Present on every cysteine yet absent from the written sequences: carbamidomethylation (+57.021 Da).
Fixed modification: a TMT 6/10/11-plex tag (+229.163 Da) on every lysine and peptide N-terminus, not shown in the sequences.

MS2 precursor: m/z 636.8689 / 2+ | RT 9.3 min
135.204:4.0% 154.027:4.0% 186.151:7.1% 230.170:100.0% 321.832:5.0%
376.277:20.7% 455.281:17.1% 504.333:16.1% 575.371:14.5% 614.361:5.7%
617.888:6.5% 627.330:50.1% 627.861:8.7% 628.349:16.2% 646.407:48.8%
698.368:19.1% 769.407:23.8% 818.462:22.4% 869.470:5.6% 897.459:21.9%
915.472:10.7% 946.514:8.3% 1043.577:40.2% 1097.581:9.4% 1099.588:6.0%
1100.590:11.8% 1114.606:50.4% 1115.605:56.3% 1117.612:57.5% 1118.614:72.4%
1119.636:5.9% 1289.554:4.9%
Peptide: PQGDAAQK, 0.99
Modified residues: only the fixed ones
Elemental formula: C49[13C]8H95N13[15N]2O17
Matched intensity: 52%
Bonds covered: 6 of 7
Measured neutral mass: 1271.723 Da
Order not fixed by the main ion series: G3-D4
Assignments: 230.170 [intact tag], 376.277 [y1], 455.281 [b2], 504.333 [y2], 575.371 [y3], 627.330 [b4], 627.861 [prec-H2O^2], 628.349 [prec-NH3^2], 646.407 [y4], 698.368 [b5], 769.407 [b6], 818.462 [y6], 869.470 [a7], 897.459 [b7], 946.514 [y7]

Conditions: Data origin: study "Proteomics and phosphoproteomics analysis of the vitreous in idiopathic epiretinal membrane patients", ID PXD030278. Derived from Homo sapiens. Experimental condition: material: vitreous humor. Digestion was done with trypsin. Fragment spectra were generated by HCD and measured on Orbitrap Exploris 480.